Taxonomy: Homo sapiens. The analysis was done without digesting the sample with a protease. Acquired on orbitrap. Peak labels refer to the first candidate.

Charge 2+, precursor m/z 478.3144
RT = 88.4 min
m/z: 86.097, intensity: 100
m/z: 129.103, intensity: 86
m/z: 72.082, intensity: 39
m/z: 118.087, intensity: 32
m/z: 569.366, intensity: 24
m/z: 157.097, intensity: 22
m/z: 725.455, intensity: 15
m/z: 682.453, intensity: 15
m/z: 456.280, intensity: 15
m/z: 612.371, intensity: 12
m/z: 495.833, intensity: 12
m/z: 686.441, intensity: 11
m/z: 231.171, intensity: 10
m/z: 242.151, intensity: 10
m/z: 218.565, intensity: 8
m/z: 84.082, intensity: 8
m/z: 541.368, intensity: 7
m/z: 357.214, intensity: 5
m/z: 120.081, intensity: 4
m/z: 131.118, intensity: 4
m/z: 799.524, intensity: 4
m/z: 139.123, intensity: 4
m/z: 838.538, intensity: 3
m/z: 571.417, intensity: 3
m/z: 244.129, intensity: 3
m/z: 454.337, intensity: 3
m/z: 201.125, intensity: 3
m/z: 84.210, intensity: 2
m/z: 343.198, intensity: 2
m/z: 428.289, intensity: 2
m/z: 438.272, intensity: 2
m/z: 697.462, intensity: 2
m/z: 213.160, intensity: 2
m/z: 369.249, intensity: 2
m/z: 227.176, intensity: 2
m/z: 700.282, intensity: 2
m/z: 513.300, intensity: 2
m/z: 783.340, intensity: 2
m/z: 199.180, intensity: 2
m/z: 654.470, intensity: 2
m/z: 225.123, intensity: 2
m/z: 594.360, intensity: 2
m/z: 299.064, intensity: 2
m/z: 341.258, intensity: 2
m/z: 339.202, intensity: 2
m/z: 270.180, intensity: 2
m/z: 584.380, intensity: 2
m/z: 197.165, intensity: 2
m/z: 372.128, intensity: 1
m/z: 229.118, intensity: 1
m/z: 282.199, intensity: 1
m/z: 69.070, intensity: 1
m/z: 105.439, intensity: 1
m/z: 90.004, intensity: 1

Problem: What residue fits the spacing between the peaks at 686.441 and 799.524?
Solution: They sit 113.083 apart, and that matches leucine or isoleucine (L/I) (residue mass 113.084).

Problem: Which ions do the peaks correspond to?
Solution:
- imm(V), 72.082
- imm(K-17), 84.082
- imm(L/I), 86.097
- y1, 118.087
- a2, 129.103
- b2, 157.097
- LL-28 internal, 199.180
- ID-28 internal, 201.125
- y2-18, 213.160
- LL internal, 227.176
- ID internal, 229.118
- y2, 231.171
- DK internal, 244.129
- b3, 270.180
- DKV internal, 343.198
- IDK internal, 357.214
- KVLL internal, 454.337
- VIDK internal, 456.280
- b5, 513.300
- y5, 571.417
- a6, 584.380
- b6-18, 594.360
- b6, 612.371
- y6, 686.441
- a7, 697.462
- b7, 725.455
- y7, 799.524
- b8, 838.538

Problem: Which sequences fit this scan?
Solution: GVIDKVLLV (confidence 99%)

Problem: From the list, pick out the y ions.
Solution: y1, y2, y5, y6 and y7.

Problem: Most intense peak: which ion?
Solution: Assignment for m/z 86.097: imm(L/I), i.e. the immonium ion of leucine or isoleucine.

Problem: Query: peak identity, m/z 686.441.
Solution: The peak at m/z 686.441 is y6: the last 6 residues (DKVLLV), charge 1+.